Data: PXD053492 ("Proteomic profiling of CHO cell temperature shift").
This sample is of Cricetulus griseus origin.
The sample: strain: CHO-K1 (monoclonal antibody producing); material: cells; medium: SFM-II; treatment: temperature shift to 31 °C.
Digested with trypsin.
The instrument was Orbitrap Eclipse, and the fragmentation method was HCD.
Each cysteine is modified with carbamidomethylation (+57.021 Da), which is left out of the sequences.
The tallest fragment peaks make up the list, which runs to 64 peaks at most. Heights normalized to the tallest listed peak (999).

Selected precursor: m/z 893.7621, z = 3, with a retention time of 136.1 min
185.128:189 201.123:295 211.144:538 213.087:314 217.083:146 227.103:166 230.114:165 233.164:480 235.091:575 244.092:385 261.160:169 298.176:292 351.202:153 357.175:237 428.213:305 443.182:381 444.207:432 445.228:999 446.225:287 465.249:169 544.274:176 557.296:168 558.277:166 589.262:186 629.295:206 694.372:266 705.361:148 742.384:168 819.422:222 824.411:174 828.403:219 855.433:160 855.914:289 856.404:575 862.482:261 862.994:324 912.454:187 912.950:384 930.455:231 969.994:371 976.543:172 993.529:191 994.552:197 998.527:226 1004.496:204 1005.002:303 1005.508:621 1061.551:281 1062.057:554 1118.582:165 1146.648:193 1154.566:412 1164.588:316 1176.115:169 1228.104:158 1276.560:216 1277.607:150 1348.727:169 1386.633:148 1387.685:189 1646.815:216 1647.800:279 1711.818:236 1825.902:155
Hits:
  FLGPEIFFHPEFANPDFTQPISE (confidence 60%)
Observed mass: 2678.264 Da
Assignments:
- 235.091: y2
- 445.228: y4
- 261.160: b2
- 544.274: b5
- 217.083: y2-18
- 233.164: a2